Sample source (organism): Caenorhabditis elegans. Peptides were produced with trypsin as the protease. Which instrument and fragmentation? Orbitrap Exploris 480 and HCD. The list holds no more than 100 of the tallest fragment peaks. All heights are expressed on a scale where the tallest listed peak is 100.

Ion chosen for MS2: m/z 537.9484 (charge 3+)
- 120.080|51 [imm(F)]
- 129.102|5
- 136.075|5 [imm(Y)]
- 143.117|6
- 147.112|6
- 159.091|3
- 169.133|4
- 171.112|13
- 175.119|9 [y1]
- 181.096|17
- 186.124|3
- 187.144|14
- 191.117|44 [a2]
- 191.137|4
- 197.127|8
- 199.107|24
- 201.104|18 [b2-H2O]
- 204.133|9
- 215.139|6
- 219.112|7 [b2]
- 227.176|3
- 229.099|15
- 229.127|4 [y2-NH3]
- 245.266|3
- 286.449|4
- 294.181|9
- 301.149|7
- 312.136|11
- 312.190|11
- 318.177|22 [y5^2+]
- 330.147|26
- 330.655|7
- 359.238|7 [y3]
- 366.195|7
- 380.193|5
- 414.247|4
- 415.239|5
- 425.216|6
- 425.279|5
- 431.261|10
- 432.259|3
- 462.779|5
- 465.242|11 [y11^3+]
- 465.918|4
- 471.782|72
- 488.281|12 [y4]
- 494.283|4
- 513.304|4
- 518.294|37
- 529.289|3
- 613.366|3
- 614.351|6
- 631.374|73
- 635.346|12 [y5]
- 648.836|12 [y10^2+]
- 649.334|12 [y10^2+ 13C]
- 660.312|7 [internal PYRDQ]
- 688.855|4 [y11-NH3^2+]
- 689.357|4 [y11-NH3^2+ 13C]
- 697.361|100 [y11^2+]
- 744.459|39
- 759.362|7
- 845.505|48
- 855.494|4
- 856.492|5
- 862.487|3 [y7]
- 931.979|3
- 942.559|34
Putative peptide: AFPYRDQVFEIAR, probability 98%
Modifications: none
Chemical formula: C75H110N20O20
Calculated mass: 1610.8205 Da
Intensity explained: 36%
Bond coverage: 7 of 12
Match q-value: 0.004
Observed mass: 1610.823 Da